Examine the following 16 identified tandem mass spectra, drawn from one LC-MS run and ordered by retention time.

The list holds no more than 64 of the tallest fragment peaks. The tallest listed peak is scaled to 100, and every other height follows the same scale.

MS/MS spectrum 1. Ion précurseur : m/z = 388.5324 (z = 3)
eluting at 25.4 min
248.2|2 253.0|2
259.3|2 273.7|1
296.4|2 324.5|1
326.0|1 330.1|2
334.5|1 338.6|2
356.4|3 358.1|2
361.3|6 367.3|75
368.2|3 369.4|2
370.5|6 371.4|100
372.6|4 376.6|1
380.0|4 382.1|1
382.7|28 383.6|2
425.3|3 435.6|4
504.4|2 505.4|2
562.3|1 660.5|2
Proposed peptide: (tmt)-QM(ox)PHSYR
ID confidence: 0.90
Other contenders: none
Calculated monoisotopic mass: 1162.5756 Da | Measured neutral mass: 1162.575 Da
Identified fragments: 370.5 [b4(2+)], 382.7 [prec-H2O(3+)], 425.3 [y3]

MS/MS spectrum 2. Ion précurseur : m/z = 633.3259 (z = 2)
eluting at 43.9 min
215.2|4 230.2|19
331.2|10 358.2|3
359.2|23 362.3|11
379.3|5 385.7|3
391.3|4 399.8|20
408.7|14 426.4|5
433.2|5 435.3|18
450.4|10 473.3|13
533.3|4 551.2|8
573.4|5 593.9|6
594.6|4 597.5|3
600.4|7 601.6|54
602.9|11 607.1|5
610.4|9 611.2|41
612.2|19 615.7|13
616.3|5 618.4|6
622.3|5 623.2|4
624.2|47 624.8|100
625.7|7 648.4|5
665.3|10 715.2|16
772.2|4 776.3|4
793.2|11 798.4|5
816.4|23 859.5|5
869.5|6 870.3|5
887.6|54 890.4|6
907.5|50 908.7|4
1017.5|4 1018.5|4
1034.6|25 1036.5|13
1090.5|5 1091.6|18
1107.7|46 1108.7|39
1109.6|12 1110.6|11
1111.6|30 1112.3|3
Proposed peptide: (tmt)-ENQNTAFGR
ID confidence: 0.99
Other contenders: none
Calculated monoisotopic mass: 1264.6363 Da | Measured neutral mass: 1264.637 Da
Identified fragments: 215.2 [y2-NH3], 331.2 [a1], 359.2 [b1], 362.3 [y3-NH3], 379.3 [y3], 433.2 [y4-NH3], 450.4 [y4], 473.3 [b2], 533.3 [y5-H2O], 551.2 [y5], 573.4 [a3], 601.6 [b3], 624.8 [prec-H2O(2+)], 648.4 [y6-NH3], 665.3 [y6], 715.2 [b4], 793.2 [y7], 798.4 [b5-H2O], 816.4 [b5], 859.5 [a6], 869.5 [b6-H2O], 887.6 [b6], 890.4 [y8-NH3], 907.5 [y8], 908.7 [y8 13C], 1017.5 [b7-NH3], 1034.6 [b7], 1091.6 [b8]

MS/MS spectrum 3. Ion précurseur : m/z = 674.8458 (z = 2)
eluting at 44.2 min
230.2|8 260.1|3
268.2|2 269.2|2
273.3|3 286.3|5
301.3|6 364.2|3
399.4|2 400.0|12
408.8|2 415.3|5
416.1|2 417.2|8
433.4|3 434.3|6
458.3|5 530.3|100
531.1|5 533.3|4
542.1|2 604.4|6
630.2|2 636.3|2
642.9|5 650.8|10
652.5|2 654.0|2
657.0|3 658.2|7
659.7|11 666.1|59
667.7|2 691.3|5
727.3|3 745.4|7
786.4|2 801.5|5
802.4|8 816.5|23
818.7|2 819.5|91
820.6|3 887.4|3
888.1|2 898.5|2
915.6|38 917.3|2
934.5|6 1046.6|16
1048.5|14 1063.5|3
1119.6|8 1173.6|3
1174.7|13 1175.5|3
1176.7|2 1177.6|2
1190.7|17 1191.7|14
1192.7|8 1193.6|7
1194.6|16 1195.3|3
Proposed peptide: (tmt)-ANDQSAVMQR
ID confidence: 0.99
Other contenders: none
Calculated monoisotopic mass: 1347.6768 Da | Measured neutral mass: 1347.677 Da
Identified fragments: 273.3 [a1], 286.3 [y2-NH3], 301.3 [b1], 415.3 [b2], 417.2 [y3-NH3], 434.3 [y3], 530.3 [b3], 531.1 [b3 13C], 533.3 [y4], 604.4 [y5], 666.1 [prec-H2O(2+)], 691.3 [y6], 727.3 [b5-H2O], 745.4 [b5], 801.5 [y7-H2O], 802.4 [y7-NH3], 816.5 [b6], 819.5 [y7], 820.6 [y7 13C], 898.5 [b7-NH3], 915.6 [b7], 934.5 [y8], 1046.6 [b8], 1048.5 [y9], 1174.7 [b9]

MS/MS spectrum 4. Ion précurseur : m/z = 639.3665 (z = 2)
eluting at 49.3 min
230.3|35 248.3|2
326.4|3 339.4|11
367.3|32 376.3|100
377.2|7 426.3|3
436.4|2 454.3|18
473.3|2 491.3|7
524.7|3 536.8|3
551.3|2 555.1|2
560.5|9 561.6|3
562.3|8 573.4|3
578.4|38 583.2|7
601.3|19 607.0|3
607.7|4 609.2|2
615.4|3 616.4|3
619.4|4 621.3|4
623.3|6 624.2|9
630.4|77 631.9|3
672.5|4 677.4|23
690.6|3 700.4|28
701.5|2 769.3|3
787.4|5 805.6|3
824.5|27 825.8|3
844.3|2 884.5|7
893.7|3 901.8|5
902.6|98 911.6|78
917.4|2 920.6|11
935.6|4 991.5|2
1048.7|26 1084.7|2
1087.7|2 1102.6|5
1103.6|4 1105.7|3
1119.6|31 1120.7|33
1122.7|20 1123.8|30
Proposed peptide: (tmt)-HSFVSDK(tmt)
ID confidence: 0.99
Other contenders: none
Calculated monoisotopic mass: 1276.7181 Da | Measured neutral mass: 1276.718 Da
Identified fragments: 339.4 [y4(2+)], 367.3 [b1], 376.3 [y1], 377.2 [y1 13C], 426.3 [a2], 436.4 [b2-H2O], 454.3 [b2], 473.3 [y2-H2O], 491.3 [y2], 573.4 [a3], 578.4 [y3], 601.3 [b3], 630.4 [prec-H2O(2+)], 677.4 [y4], 700.4 [b4], 701.5 [b4 13C], 769.3 [b5-H2O], 787.4 [b5], 824.5 [y5], 884.5 [b6-H2O], 902.6 [b6], 911.6 [y6]

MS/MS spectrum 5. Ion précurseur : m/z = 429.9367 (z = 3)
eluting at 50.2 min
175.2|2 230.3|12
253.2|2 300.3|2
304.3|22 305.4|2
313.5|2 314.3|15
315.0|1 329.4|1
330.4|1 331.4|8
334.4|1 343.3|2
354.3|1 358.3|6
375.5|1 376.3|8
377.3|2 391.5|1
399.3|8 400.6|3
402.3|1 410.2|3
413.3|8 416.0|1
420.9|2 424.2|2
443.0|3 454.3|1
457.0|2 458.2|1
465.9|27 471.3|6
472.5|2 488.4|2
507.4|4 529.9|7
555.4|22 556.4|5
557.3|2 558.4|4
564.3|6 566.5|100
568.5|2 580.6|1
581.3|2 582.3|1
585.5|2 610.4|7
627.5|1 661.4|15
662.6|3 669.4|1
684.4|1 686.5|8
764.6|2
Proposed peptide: (tmt)-QLRPGMK(tmt)
ID confidence: 0.99
Other contenders: none
Calculated monoisotopic mass: 1286.7899 Da | Measured neutral mass: 1286.788 Da
Identified fragments: 314.3 [b3(2+)], 331.4 [y4(2+)], 376.3 [y1], 377.3 [y1 13C], 465.9 [y6(2+)], 471.3 [b2], 472.5 [b2 13C], 507.4 [y2], 564.3 [y3], 610.4 [b3-NH3], 661.4 [y4]

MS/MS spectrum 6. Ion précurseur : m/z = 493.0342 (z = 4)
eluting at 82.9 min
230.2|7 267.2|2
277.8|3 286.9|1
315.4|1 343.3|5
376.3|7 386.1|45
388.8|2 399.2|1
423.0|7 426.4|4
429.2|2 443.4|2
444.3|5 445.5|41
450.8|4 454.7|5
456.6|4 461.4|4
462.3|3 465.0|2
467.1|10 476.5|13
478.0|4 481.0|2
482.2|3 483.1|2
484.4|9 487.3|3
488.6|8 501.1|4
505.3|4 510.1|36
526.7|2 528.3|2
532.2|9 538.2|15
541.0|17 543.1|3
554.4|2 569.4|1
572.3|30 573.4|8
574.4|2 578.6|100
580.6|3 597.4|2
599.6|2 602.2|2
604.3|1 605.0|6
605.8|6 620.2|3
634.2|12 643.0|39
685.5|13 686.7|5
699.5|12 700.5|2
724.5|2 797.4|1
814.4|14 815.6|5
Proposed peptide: (tmt)-ITQLEHEIRDEK(tmt)
ID confidence: 0.99
Other contenders: none
Calculated monoisotopic mass: 1968.1046 Da | Measured neutral mass: 1968.108 Da
Identified fragments: 343.3 [b1], 376.3 [y1], 386.1 [y7(3+)], 388.8 [y4(2+)], 426.4 [b2-H2O], 444.3 [b2], 445.5 [y5(2+)], 476.5 [b6(2+)], 505.3 [y2], 510.1 [y6(2+)], 541.0 [b7(2+)], 572.3 [b3], 573.4 [b3 13C], 578.6 [y7(2+)], 643.0 [y8(2+)], 685.5 [b4], 686.7 [b4 13C], 699.5 [y9(2+)], 814.4 [b5 or y11(2+)]

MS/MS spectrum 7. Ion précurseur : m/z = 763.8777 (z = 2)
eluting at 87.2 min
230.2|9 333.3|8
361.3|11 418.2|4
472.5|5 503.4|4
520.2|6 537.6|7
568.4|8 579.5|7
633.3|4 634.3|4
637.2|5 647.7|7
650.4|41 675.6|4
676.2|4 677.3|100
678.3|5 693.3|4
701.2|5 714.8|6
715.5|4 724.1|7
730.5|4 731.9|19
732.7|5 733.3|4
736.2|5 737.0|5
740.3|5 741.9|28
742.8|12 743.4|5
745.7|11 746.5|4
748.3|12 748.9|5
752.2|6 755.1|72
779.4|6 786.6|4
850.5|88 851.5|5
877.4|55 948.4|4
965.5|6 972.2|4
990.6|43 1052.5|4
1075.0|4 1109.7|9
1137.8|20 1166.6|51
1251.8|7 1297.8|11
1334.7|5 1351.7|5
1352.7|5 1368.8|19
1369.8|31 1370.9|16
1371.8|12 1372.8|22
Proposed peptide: (tmt)-MGGSDAEIFNTR
ID confidence: 0.99
Other contenders: none
Calculated monoisotopic mass: 1525.7398 Da | Measured neutral mass: 1525.741 Da
Identified fragments: 333.3 [a1], 361.3 [b1], 418.2 [b2], 650.4 [y5], 677.3 [b5], 678.3 [b5 13C], 730.5 [b6-H2O], 748.3 [b6], 755.1 [prec-H2O(2+)], 779.4 [y6], 850.5 [y7], 851.5 [y7 13C], 877.4 [b7], 965.5 [y8], 990.6 [b8], 1052.5 [y9], 1109.7 [y10], 1137.8 [b9], 1166.6 [y11], 1251.8 [b10], 1334.7 [b11-H2O], 1352.7 [b11]

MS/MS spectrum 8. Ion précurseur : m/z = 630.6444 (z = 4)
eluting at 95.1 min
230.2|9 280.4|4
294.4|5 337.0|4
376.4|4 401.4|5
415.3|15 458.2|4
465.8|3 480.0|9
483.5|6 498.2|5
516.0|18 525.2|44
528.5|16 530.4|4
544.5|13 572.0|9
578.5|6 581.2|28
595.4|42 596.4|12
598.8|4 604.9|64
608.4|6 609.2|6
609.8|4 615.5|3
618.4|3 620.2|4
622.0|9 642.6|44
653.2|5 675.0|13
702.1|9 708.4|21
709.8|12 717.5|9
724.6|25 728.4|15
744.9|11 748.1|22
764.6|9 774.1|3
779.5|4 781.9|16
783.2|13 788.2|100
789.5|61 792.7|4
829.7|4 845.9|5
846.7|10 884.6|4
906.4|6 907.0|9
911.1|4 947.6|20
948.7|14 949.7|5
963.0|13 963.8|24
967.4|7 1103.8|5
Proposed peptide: (tmt)-K(tmt)LEEEQK(tmt)PAAIPPLLR
ID confidence: 0.99
Other contenders: none
Calculated monoisotopic mass: 2518.5455 Da | Measured neutral mass: 2518.548 Da
Identified fragments: 294.4 [b1(2+)], 401.4 [y3], 415.3 [b3(2+)], 480.0 [b4(2+)], 498.2 [y4], 544.5 [b5(2+)], 581.2 [b9(3+)], 595.4 [y5], 596.4 [y5 13C], 604.9 [b10(3+)], 608.4 [b6(2+)], 642.6 [b11(3+)], 653.2 [y10(2+)], 675.0 [b12(3+)], 708.4 [y6], 717.5 [y11(2+)], 744.9 [b14(3+)], 779.5 [y7], 781.9 [y12(2+)], 829.7 [b3], 907.0 [b10(2+)], 947.6 [y9], 948.7 [y9 13C], 963.0 [b11(2+)], 967.4 [y15(2+)]

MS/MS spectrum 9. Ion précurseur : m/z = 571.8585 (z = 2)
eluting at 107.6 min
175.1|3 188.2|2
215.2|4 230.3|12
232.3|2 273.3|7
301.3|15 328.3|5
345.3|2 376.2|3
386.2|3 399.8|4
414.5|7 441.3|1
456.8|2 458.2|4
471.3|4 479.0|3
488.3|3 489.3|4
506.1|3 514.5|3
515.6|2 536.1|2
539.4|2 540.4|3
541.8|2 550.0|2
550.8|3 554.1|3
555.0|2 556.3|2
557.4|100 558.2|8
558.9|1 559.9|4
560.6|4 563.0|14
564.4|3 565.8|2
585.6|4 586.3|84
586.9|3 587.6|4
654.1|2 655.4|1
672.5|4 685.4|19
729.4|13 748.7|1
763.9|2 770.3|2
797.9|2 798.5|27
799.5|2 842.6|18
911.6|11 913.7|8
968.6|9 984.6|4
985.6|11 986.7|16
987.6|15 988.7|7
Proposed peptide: (tmt)-ALGDVLLGR
ID confidence: 0.99
Other contenders: none
Calculated monoisotopic mass: 1141.7022 Da | Measured neutral mass: 1141.702 Da
Identified fragments: 175.1 [y1], 215.2 [y2-NH3], 273.3 [a1], 301.3 [b1], 345.3 [y3], 386.2 [a2], 471.3 [b3], 540.4 [y5-NH3], 557.4 [y5], 558.2 [y5 13C], 563.0 [prec-H2O(2+)], 586.3 [b4], 672.5 [y6], 685.4 [b5], 729.4 [y7], 798.5 [b6], 799.5 [b6 13C], 842.6 [y8], 911.6 [b7], 968.6 [b8]

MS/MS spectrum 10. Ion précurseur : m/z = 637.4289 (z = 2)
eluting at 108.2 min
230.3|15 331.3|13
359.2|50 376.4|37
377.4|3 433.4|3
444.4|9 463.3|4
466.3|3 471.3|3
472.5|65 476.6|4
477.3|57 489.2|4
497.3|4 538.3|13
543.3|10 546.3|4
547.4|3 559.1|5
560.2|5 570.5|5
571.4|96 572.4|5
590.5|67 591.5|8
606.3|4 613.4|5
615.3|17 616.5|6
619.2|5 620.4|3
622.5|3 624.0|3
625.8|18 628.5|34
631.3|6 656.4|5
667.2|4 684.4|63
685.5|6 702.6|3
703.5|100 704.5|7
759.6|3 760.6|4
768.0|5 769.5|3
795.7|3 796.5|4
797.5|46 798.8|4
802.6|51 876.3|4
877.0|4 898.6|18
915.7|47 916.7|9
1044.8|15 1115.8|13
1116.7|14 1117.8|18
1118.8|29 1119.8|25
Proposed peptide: (tmt)-ELVILTK(tmt)
ID confidence: 0.99
Other contenders: none
Calculated monoisotopic mass: 1272.8423 Da | Measured neutral mass: 1272.843 Da
Identified fragments: 331.3 [a1], 359.2 [b1], 376.4 [y1], 377.4 [y1 13C], 444.4 [a2], 472.5 [b2], 477.3 [y2], 543.3 [a3], 571.4 [b3], 590.5 [y3], 591.5 [y3 13C], 628.5 [prec-H2O(2+)], 684.4 [b4], 703.5 [y4], 704.5 [y4 13C], 797.5 [b5], 802.6 [y5], 898.6 [b6], 915.7 [y6], 916.7 [y6 13C]

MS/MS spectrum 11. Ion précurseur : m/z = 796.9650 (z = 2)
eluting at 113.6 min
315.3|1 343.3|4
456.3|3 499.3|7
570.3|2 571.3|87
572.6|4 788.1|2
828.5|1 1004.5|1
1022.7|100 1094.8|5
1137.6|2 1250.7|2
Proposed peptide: (tmt)-LLDPPSLEPVQR
ID confidence: 0.90
Other contenders: none
Calculated monoisotopic mass: 1591.9136 Da | Measured neutral mass: 1591.915 Da
Identified fragments: 315.3 [a1], 343.3 [b1], 456.3 [b2], 499.3 [y4], 571.3 [b3], 828.5 [y7], 1004.5 [y9-H2O], 1022.7 [y9], 1094.8 [b8], 1137.6 [y10], 1250.7 [y11]

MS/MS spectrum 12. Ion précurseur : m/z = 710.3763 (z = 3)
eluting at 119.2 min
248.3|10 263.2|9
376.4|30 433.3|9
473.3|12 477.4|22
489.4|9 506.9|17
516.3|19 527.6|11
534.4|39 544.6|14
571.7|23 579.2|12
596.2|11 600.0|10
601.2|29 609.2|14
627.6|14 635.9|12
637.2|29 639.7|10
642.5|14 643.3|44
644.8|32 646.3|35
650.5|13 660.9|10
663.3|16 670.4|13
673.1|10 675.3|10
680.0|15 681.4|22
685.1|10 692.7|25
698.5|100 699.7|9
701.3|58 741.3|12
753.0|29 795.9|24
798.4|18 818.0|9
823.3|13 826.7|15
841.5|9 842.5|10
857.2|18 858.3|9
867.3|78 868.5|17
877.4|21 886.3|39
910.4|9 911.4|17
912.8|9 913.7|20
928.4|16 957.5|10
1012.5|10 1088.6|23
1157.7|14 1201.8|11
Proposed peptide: (tmt)-VVVGDNSGMLSC(cam)FGTK(tmt)
ID confidence: 0.99
Other contenders: none
Calculated monoisotopic mass: 2128.1062 Da | Measured neutral mass: 2128.107 Da
Identified fragments: 376.4 [y1], 477.4 [y2], 534.4 [y3], 635.9 [b11-H2O(2+)], 644.8 [b11(2+)], 681.4 [y4], 798.4 [b13(2+)], 818.0 [b14-H2O(2+)], 841.5 [y5], 877.4 [b15(2+)], 928.4 [y6], 957.5 [b8], 1088.6 [b9], 1201.8 [b10]

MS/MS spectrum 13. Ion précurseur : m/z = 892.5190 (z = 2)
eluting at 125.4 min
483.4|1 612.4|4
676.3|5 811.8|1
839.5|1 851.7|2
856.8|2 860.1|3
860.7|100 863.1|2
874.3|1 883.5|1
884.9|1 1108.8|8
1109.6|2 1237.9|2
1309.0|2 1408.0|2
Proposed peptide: (tmt)-M(ox)VAEPGQIAIILAGR
ID confidence: 0.90
Other contenders: none
Calculated monoisotopic mass: 1783.0229 Da | Measured neutral mass: 1783.023 Da
Identified fragments: 676.3 [b4], 1108.8 [y11], 1109.6 [y11 13C], 1408.0 [y14]

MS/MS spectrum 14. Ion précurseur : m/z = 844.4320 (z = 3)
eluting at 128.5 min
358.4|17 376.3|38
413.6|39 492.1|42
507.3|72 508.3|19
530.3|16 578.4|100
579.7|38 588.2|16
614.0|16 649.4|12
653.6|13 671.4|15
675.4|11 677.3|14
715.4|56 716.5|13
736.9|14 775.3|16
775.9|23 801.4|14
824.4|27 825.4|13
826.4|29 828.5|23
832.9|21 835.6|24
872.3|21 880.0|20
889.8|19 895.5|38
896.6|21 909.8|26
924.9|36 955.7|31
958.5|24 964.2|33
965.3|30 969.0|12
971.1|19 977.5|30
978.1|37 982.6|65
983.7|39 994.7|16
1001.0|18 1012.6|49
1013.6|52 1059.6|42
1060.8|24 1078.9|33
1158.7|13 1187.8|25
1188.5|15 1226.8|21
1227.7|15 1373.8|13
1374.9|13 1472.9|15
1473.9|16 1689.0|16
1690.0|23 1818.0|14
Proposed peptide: (tmt)-FDQGFASPFFVTDQHAMK(tmt)
ID confidence: 0.99
Other contenders: none
Calculated monoisotopic mass: 2530.2721 Da | Measured neutral mass: 2530.274 Da
Identified fragments: 358.4 [y4(2+) or y1-H2O], 376.3 [y1], 507.3 [y2], 508.3 [y2 13C], 530.3 [y7(2+)], 578.4 [y3], 614.0 [b9(2+)], 649.4 [a4], 653.6 [y9(2+)], 677.3 [b4], 715.4 [y4], 716.5 [y4 13C], 736.9 [b11(2+)], 775.3 [y11(2+)], 824.4 [b5], 825.4 [b5 13C], 826.4 [y5-NH3], 895.5 [b6], 896.6 [b6 13C], 958.5 [y6], 977.5 [b15(2+)], 982.6 [b7], 983.7 [b7 13C], 1059.6 [y7], 1060.8 [y7 13C], 1078.9 [b17(2+)], 1158.7 [y8], 1226.8 [b9], 1227.7 [b9 13C], 1373.8 [b10], 1374.9 [b10 13C], 1689.0 [b13]

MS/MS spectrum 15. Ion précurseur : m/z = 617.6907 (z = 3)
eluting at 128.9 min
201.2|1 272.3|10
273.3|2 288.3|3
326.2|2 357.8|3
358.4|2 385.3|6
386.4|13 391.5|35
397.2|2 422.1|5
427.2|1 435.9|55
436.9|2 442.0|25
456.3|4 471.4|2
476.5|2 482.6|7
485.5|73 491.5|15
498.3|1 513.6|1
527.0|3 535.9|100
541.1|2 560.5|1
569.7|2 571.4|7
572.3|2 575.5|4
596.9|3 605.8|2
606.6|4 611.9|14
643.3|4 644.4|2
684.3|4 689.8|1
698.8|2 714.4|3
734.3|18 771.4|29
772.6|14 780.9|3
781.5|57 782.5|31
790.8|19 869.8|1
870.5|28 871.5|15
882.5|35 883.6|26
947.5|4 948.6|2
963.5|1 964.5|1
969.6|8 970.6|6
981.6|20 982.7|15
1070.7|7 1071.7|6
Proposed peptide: (tmt)-GALGDAGVVTPLDALPR
ID confidence: 0.99
Other contenders: none
Calculated monoisotopic mass: 1850.0465 Da | Measured neutral mass: 1850.050 Da
Identified fragments: 272.3 [y2], 385.3 [y3], 386.4 [b7(2+)], 391.5 [y7(2+)], 435.9 [b8(2+)], 442.0 [y8(2+)], 456.3 [y4], 485.5 [b9(2+)], 491.5 [y9(2+)], 527.0 [b10-H2O(2+)], 535.9 [b10(2+)], 571.4 [y5], 572.3 [y5 13C], 575.5 [b11-H2O(2+)], 611.9 [prec-H2O(3+)], 643.3 [b5], 644.4 [b5 13C], 684.3 [y6], 714.4 [b6], 734.3 [b14(2+)], 771.4 [b7], 772.6 [b7 13C], 781.5 [y7], 782.5 [y7 13C], 790.8 [b15(2+)], 870.5 [b8], 871.5 [b8 13C], 882.5 [y8], 969.6 [b9], 970.6 [b9 13C], 981.6 [y9], 982.7 [y9 13C], 1070.7 [b10], 1071.7 [b10 13C]

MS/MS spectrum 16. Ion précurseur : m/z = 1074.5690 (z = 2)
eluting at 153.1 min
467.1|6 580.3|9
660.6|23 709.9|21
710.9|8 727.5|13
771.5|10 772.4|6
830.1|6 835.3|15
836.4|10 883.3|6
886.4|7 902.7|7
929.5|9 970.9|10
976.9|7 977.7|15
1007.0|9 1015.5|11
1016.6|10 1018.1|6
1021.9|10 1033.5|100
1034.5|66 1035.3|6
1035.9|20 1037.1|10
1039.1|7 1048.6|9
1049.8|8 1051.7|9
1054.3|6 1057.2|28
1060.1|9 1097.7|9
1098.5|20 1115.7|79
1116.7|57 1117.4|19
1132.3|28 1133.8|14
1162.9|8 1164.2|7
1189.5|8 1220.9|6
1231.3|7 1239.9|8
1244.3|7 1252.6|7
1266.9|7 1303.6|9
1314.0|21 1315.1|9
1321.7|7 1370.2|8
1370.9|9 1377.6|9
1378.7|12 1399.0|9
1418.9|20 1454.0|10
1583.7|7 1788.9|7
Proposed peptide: (tmt)-IPAFLGTSVPTPTATETSE
ID confidence: 0.90
Other contenders: none
Calculated monoisotopic mass: 2147.1201 Da | Measured neutral mass: 2147.123 Da
Identified fragments: 771.5 [b5], 772.4 [b5 13C], 835.3 [y8], 836.4 [y8 13C], 929.5 [b7], 1015.5 [y10-H2O], 1033.5 [y10], 1034.5 [y10 13C], 1097.7 [b9-H2O], 1115.7 [b9], 1116.7 [b9 13C], 1314.0 [b11], 1315.1 [b11 13C], 1377.6 [y14]

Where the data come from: organism=Paratrimastix pyriformis. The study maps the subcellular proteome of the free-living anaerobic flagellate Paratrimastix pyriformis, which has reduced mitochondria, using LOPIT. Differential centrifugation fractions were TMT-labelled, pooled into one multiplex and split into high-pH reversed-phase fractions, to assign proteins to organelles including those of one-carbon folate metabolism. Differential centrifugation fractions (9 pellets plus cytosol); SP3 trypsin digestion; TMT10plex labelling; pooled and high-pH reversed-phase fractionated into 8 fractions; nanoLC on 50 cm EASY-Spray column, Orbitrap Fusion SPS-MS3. Conditions of this sample: material: cells; tmt channels: differential centrifugation subcellular fractions (LOPIT). The sample was digested using trypsin. Acquired on Orbitrap Fusion with CID. Fragment tolerance: 0.5 m/z.